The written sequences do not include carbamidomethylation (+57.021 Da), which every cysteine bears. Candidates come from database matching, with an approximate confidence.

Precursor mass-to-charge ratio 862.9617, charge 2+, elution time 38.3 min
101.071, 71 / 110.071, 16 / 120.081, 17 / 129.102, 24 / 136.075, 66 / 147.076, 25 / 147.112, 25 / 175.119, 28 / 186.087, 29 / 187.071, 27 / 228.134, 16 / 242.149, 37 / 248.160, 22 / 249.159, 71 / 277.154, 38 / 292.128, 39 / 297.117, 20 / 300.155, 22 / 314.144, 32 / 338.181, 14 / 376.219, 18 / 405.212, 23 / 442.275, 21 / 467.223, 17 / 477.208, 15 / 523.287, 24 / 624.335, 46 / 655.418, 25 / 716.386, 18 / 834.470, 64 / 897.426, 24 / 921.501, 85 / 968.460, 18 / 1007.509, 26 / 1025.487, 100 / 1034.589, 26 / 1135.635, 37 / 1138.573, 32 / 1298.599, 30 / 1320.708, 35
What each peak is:
- 921.501: y(8)
- 249.159: a(2)
- 101.071: Q immonium
- 136.075: Y immonium
- 834.470: y(7)
- 624.335: y(5)
- 292.128: internal YQ
- 277.154: b(2)
- 1135.635: y(10)
- 1320.708: y(12)
- 314.144: internal QGQ
- 186.087: internal QG
- 1034.589: y(9)
- 147.112: y(1)
- 129.102: y(1)-H2O
- 523.287: y(4)
- 405.212: b(3)
- 248.160: y(2)
- 376.219: y(3)
- 120.081: F immonium
- 477.208: internal YQGQ
Suggested sequence: IYQGQTISPITFQTK
Certainty: 99%
Elemental formula: C79H125N19O24 | Calculated mass: 1723.9145 Da | Error: -3.3 ppm | Explained intensity: 61% | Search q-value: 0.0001 | Neutral mass: 1723.909 Da
Probable second peptide in the scan: GELQCIGATTLDEYR [z=2] - y(1) 175.119, b(2) 187.071, b(3) 300.155, y(2) 338.181, y(3) 467.223, y(7) 897.426, y(8) 968.460, y(9) 1025.487, y(10) 1138.573, y(11) 1298.599

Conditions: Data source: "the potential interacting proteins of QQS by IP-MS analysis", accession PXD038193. The sample was taken from Arabidopsis thaliana. Sample details: material: anthers; time: flower stage 12-15; genotype: wild type; extract: anti-FLAG immunoprecipitation. Protease: trypsin. Instrument: LTQ (fragmentation by HCD).